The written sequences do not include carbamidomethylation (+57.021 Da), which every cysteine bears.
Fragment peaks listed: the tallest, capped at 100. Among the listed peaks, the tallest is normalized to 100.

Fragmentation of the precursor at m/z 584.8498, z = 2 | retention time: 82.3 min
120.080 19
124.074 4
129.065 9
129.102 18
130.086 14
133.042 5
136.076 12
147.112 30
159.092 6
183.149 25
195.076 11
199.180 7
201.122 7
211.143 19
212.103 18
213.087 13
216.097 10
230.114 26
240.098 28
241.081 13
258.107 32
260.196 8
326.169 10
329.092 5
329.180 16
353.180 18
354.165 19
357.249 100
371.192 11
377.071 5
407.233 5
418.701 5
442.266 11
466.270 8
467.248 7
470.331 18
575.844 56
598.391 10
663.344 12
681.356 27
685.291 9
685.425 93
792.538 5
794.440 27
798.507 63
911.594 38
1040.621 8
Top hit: QEILSQLPIK
P(correct): 0.99
Mods: none
Monoisotopic mass: 1167.6863 Da
Cleavages seen: 9 of 9
Protein: Glutaredoxin-1 (GLRX, P35754)
Position in protein: 30-39
Neutral mass: 1167.685 Da
Order taken from the database: none
Peak labels: 147.112 (y1), 260.196 (y2), 357.249 (y3), 470.331 (y4), 598.391 (y5), 685.425 (y6), 798.507 (y7), 911.594 (y8), 1040.621 (y9), 258.107 (b2), 371.192 (b3), 129.102 (y1-H2O), 130.086 (y1-NH3), 240.098 (b2-H2O), 241.081 (b2-NH3), 353.180 (b3-H2O), 354.165 (b3-NH3), 466.270 (b4-H2O), 467.248 (b4-NH3), 681.356 (b6-H2O), 794.440 (b7-H2O), 230.114 (a2), 575.844 (parent-H2O++), 183.149 (int(LP-CO)), 201.122 (int(LS)), 211.143 (int(LP)), 216.097 (int(SQ)), 329.180 (int(LSQ)), 442.266 (int(ILSQ))

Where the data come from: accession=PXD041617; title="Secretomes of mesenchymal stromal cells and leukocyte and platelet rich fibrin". The material is from Homo sapiens. Sample conditions: material: L-PRF conditioned medium; extract: conditioned medium, 3 kDa ultrafiltration. Proteins were subjected to digestion with trypsin. Mass spectrometer LTQ Orbitrap Elite, fragmentation HCD.